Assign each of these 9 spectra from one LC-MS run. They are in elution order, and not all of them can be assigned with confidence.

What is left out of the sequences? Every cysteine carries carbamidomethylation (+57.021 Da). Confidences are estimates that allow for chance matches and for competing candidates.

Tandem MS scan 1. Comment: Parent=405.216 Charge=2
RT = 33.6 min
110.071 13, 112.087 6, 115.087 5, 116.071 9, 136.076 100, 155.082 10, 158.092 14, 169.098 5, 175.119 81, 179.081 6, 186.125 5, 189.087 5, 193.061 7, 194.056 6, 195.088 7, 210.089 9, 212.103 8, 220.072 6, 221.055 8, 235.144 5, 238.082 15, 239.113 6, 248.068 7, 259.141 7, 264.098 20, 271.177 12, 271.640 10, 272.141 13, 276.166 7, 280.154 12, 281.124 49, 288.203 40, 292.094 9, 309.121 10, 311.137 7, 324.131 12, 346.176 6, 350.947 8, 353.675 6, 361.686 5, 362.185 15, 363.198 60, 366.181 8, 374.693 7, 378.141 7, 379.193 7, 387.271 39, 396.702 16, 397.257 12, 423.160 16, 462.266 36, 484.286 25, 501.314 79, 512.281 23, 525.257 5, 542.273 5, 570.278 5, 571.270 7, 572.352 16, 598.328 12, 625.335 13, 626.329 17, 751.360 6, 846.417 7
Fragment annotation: 112.087 [imm(R-NH3)], 158.092 [y1-NH3], 175.119 [y1], 194.056 [b2-H2O], 281.124 [a3], 292.094 [b3-NH3], 309.121 [b3], 387.271 [y3], 396.702 [precursor-NH3(2+)], 423.160 [b4], 484.286 [y4-NH3], 501.314 [y4]
Assignment: ND(-h2o)PNIVR [moderate]

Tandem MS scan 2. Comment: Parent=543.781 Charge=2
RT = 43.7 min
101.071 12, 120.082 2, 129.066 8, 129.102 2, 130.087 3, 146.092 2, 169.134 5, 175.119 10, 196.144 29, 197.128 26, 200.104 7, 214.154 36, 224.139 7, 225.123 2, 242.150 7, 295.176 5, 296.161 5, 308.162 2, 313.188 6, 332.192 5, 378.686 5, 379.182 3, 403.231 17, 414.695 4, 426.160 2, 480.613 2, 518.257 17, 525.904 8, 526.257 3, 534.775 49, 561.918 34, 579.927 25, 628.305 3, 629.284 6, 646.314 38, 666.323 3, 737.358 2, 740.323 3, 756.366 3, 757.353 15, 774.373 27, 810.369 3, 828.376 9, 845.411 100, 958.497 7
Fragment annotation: 101.071 [a1], 200.104 [internal AQ], 214.154 [a2], 224.139 [b2-H2O], 225.123 [b2-NH3], 242.150 [b2], 295.176 [b3-H2O], 296.161 [b3-NH3], 313.188 [b3], 332.192 [y2], 378.686 [y6-H2O(2+)], 379.182 [y6-NH3(2+)], 403.231 [y3], 414.695 [y7-NH3(2+)], 518.257 [y4], 534.775 [precursor-H2O(2+)], 628.305 [y5-H2O], 629.284 [y5-NH3], 646.314 [y5], 666.323 [b6-H2O], 737.358 [b7-H2O], 756.366 [y6-H2O], 757.353 [y6-NH3], 774.373 [y6], 828.376 [y7-NH3], 845.411 [y7], 958.497 [y8]
Assignment: QIAQQDAE(me)R(me) [strong]
Modified residues: methylation on E8 and methylation on R9; Chemical formula: C44H75N15O17; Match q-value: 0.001; Protein: Prohibitin-1 (PHB1, P40961); Order not shown by the fragments: E8-R9

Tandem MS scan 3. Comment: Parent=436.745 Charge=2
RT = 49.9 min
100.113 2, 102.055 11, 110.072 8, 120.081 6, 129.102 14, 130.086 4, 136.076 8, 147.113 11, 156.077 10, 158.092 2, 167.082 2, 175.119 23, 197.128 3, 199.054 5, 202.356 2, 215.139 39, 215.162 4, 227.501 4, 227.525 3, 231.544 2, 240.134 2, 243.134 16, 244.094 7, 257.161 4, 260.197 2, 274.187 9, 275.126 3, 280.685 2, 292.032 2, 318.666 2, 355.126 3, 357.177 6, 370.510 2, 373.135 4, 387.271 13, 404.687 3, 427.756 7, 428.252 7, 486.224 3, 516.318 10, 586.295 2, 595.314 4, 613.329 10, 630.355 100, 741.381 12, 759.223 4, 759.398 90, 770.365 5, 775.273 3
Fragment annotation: 102.055 [imm(E)], 158.092 [y1-NH3], 175.119 [y1], 215.139 [a2], 243.134 [b2], 244.094 [internal EN], 257.161 [y2-NH3], 274.187 [y2], 355.126 [internal ENE-H2O], 357.177 [b3], 373.135 [internal ENE], 387.271 [y3], 486.224 [b4], 516.318 [y4], 613.329 [y5-NH3], 630.355 [y5], 759.398 [y6]
Assignment: IENEIVR [very strong]
Modified residues: none; Chemical formula: C37H65N11O13; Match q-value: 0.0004; Protein: Dihydrolipoyllysine-residue succinyltransferase component of 2-oxoglutarate dehydrogenase complex, mitochondrial (KGD2, P19262); Cleavage: one end was not made by the enzyme; Order not shown by the fragments: none

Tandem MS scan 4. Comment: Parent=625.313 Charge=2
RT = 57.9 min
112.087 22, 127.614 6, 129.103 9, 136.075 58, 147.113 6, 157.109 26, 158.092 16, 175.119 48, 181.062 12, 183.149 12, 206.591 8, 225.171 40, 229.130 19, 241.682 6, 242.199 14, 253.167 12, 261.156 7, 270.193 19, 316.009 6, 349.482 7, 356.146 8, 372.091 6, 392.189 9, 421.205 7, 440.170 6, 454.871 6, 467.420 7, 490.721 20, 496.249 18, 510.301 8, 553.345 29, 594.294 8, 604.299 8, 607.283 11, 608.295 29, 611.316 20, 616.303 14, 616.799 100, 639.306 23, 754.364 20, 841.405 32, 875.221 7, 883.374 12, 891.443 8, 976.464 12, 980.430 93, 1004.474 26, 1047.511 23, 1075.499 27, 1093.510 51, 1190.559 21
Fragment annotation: 112.087 [imm(R-NH3)], 136.075 [imm(Y)], 157.109 [y1-H2O], 158.092 [y1-NH3], 175.119 [y1], 229.130 [y2-NH3], 242.199 [a2], 253.167 [b2-NH3], 270.193 [b2], 392.189 [y3-NH3], 421.205 [b7(2+)], 490.721 [y8(2+)], 496.249 [y4], 594.294 [b5-NH3], 611.316 [b5], 616.303 [precursor-H2O(2+)], 616.799 [precursor-NH3(2+)], 639.306 [y5], 754.364 [b6], 841.405 [b7], 883.374 [y7], 976.464 [a8], 980.430 [y8], 1004.474 [b8], 1047.511 [a9], 1075.499 [b9], 1093.510 [y9]
Assignment: RLPEDE(me)SYAR [strong]
Modified residues: methylation on E6; Chemical formula: C53H84N16O19; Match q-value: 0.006; Protein: Cytochrome b-c1 complex subunit 7, mitochondrial (QCR7, P00128); Order not shown by the fragments: E4-D5

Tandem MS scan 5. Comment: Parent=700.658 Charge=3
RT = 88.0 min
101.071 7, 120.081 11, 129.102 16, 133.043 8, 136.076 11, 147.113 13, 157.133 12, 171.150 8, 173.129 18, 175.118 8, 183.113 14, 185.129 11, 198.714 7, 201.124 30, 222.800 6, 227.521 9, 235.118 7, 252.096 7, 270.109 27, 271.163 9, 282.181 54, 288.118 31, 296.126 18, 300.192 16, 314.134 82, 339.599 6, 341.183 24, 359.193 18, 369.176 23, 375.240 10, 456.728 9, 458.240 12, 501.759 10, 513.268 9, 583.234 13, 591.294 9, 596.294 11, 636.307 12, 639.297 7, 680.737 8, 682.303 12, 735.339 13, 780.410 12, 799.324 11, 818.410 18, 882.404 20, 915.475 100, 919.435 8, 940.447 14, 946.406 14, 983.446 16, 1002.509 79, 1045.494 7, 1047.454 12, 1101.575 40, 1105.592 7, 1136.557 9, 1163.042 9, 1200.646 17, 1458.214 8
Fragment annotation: 101.071 [imm(Q)], 120.081 [imm(F)], 129.102 [y1-H2O], 133.043 [imm(C(cam))], 147.113 [y1], 157.133 [a2], 185.129 [b2], 282.181 [b3], 636.307 [y5], 780.410 [b7], 799.324 [y6], 940.447 [b8], 946.406 [y7], 1047.454 [y8], 1136.557 [b10-H2O]
Assignment: IAPHTIM(ox)CLTFM(diox)EQTMK [moderate]

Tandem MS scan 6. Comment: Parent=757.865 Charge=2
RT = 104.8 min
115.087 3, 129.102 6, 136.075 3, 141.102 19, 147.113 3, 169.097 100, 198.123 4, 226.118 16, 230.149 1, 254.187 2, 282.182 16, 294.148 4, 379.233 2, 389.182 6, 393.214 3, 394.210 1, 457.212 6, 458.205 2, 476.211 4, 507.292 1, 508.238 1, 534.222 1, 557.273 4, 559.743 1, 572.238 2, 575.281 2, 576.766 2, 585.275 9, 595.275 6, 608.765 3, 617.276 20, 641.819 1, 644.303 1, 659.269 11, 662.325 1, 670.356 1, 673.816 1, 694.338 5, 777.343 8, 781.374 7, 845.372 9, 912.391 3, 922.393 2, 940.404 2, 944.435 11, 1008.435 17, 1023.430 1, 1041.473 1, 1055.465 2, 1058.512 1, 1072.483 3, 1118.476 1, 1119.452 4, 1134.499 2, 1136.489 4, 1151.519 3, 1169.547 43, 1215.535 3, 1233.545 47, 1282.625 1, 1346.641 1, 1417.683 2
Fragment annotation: 129.102 [y1-H2O], 136.075 [imm(Y)], 141.102 [a2], 147.113 [y1], 169.097 [b2], 198.123 [internal PQ-CO], 226.118 [internal PQ], 230.149 [y2-CH4SO], 254.187 [a3], 282.182 [b3], 294.148 [y2], 379.233 [b4], 389.182 [internal PQY], 393.214 [y3-CH4SO], 457.212 [y3], 476.211 [internal PQYS], 507.292 [b5], 508.238 [y4-CH4SO], 559.743 [y9-H2O(2+)], 572.238 [y4], 575.281 [internal PQYSV], 585.275 [y10-CH4SO(2+)], 595.275 [y5-CH4SO], 608.765 [y10-NH3(2+)], 617.276 [y10(2+)], 641.819 [y11-CH4SO(2+)], 659.269 [y5], 670.356 [b6], 673.816 [y11(2+)], 694.338 [y6-CH4SO], 781.374 [y7-CH4SO], 845.372 [y7], 944.435 [y8-CH4SO], 1008.435 [y8], 1058.512 [b10], 1118.476 [y9-H2O], 1136.489 [y9], 1169.547 [y10-CH4SO], 1215.535 [y10-H2O], 1233.545 [y10], 1282.625 [y11-CH4SO], 1346.641 [y11]
Assignment: PAIPQYSVSDYM(ox)K [very strong]
Modified residues: oxidation on M12; Chemical formula: C68H103N15O22S; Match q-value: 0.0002; Protein: Mitochondrial phosphate carrier protein (MIR1, P23641); Cleavage: one end was not made by the enzyme; Order not shown by the fragments: P1-A2, S7-V8

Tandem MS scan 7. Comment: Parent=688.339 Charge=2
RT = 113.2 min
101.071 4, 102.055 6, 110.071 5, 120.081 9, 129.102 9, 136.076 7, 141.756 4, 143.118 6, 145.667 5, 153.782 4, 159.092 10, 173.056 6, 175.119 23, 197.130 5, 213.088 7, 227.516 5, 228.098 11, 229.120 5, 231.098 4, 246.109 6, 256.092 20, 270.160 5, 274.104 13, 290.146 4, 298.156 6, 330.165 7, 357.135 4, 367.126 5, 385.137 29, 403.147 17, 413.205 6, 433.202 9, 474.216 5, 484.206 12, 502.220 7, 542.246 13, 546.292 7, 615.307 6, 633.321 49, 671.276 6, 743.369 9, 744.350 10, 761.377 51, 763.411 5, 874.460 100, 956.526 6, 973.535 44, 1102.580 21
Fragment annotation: 101.071 [imm(Q)], 102.055 [imm(E)], 173.056 [b2], 175.119 [y1], 213.088 [internal TE-H2O], 229.120 [internal EV], 231.098 [internal TE], 246.109 [a3], 256.092 [b3-H2O], 274.104 [b3], 290.146 [y2], 330.165 [internal TEV], 385.137 [b4-H2O], 403.147 [b4], 433.202 [y3], 484.206 [b5-H2O], 502.220 [b5], 546.292 [y4], 615.307 [b6], 633.321 [y5], 743.369 [b7], 744.350 [y6-NH3], 761.377 [y6], 874.460 [y7], 973.535 [y8], 1102.580 [y9]
Assignment: DGTEVLQSIE(me)DR [strong]
Modified residues: methylation on E10; Chemical formula: C56H94N16O24; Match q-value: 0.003; Protein: Succinate dehydrogenase [ubiquinone] iron-sulfur subunit, mitochondrial (SDH2, P21801); Order not shown by the fragments: D1-G2

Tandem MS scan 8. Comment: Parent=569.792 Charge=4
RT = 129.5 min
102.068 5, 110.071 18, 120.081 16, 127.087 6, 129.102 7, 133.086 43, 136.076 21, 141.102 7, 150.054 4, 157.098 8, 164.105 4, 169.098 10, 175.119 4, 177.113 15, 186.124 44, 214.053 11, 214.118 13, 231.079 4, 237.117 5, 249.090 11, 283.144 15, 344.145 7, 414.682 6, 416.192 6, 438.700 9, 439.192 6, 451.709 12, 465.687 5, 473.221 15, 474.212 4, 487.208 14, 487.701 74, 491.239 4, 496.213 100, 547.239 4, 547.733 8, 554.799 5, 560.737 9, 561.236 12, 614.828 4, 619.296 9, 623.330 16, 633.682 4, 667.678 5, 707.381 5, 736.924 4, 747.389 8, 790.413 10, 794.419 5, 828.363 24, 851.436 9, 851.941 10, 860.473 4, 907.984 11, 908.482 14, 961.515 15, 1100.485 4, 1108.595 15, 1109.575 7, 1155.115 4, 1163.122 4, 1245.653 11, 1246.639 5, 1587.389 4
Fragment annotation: 110.071 [imm(H)], 120.081 [imm(F)], 175.119 [y1], 186.124 [a2], 214.118 [b2], 344.145 [internal IDD], 474.212 [y3-NH3], 491.239 [y3], 554.799 [y8(2+)], 619.296 [y4], 623.330 [y9(2+)], 747.389 [y5], 851.436 [y13(2+)], 851.941 [y13(2+) iso1], 860.473 [y6], 907.984 [y14(2+)], 908.482 [y14(2+) iso1], 961.515 [y7], 1108.595 [y8], 1245.653 [y9]
Assignment: NVTM(ox)IDDLIHFTLKQW(ox)NR [moderate]

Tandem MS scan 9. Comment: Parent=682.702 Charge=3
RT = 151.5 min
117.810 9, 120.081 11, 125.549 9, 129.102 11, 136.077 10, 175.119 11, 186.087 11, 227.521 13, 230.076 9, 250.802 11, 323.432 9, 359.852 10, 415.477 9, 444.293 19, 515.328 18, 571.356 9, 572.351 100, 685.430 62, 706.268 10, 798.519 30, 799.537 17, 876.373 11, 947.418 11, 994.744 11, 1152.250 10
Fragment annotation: 175.119 [y1], 186.087 [internal GAG], 230.076 [b3], 444.293 [y4], 515.328 [y5], 572.351 [y6], 685.430 [y7], 706.268 [b7], 798.519 [y8], 876.373 [b9], 947.418 [b10]
Assignment: DGGLEM(diox)ALGASTLLLGAGVIR [strong]
Modified residues: dioxidation on M6; Chemical formula: C87H152N24O30S; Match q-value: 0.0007; Protein: TMEM14 protein homolog YJR085C (YJR085C, P47131); Order not shown by the fragments: D1-G3, L4-A7, L8-G9, S11-L13, G18-I20

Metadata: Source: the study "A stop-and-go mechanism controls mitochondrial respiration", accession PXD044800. organism=Saccharomyces cerevisiae. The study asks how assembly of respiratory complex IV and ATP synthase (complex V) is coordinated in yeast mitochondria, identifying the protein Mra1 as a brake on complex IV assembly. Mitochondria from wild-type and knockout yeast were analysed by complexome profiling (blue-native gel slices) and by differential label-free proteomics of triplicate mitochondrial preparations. Sample details: material: mitochondria. The protease used was trypsin. The instrument used was Orbitrap Exploris 480.